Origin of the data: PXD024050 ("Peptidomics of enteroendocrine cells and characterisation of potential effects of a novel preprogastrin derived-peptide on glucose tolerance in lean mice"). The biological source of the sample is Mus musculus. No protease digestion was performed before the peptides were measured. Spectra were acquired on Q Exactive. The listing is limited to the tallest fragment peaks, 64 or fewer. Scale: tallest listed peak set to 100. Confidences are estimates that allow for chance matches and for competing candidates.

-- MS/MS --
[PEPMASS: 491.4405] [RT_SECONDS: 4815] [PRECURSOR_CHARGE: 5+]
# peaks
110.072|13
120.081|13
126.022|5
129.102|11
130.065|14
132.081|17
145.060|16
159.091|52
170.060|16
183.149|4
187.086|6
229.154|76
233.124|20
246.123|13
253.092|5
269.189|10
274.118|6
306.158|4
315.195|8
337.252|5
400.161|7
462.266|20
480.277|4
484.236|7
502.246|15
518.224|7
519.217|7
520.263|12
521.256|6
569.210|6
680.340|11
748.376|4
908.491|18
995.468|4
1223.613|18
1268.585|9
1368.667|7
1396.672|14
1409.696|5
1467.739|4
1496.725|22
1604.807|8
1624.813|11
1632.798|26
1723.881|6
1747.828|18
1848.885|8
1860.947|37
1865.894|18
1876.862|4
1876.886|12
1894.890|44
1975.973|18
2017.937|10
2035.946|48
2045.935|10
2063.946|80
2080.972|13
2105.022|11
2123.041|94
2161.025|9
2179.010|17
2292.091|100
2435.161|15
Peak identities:
- y2 +PL, 229.15
- y7, 908.49
- y9 +WE, 1223.61
- y10 +W, 1409.70
- y11 +S, 1496.73
- y12 +K, 1624.81
- y13 +V, 1723.88
- y14 +H, 1860.95
- y15 +D, 1975.97
- y16 +F, 2123.04
- b2 +GS, 145.06
- y16-H2O, 2105.02
- y17-NH3, 2292.09
- internal-SW-CO, 246.12
- internal-DH, 253.09
- internal-SW, 274.12
- internal-FDH, 400.16
- immonium H, 110.07
- immonium F, 120.08
- immonium W, 159.09
Best candidate: GSWFDHVKSWWEKREEHPL
Posterior probability: 0.99
Close rivals: none
Mods: none
Chemical formula: C115H157N31O30
Calculated monoisotopic mass: 2452.1713 Da
Mass error: -2.1 ppm
Matched intensity: 48%
Backbone bonds with an ion: 11 of 18
Precursor neutral mass: 2452.166 Da
Order taken from the database: G1-S2, W11-E12, K13-H17, P18-L19